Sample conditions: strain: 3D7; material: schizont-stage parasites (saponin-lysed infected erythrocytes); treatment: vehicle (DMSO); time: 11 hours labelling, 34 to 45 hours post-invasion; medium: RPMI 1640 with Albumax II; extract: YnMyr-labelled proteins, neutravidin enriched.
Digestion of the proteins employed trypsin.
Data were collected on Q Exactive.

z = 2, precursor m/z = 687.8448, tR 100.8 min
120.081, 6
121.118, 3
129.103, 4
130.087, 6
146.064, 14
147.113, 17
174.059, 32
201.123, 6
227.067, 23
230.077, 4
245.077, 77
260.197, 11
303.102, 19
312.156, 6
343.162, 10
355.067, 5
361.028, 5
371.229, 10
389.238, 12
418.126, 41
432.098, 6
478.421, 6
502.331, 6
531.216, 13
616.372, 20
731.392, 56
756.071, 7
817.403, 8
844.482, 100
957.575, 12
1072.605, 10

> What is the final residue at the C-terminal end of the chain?
That is lysine (K).

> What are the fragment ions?
y(1)-H2O 129.103 | y(1)-NH3 130.087 | a(1) 146.064 | y(1) 147.113 | b(1) 174.059 | int. ED-H2O 227.067 | int. DN 230.077 | int. ED 245.077 | y(2) 260.197 | b(2) 303.102 | int. LDN 343.162 | y(3)-H2O 371.229 | y(3) 389.238 | b(3) 418.126 | y(4) 502.331 | b(4) 531.216 | y(5) 616.372 | y(6) 731.392 | y(7) 844.482 | y(8) 957.575 | y(9) 1072.605

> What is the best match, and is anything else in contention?
(+42.01)-MEDILDNIEIK [very high]

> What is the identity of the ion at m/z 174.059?
Ion: b(1). m/z: 174.059. Corresponds to the first residue (M), charge 1+.

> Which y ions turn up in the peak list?
y1, y2, y3, y4, y5, y6, y7, y8 and y9.

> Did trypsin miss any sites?
Missed sites: 0.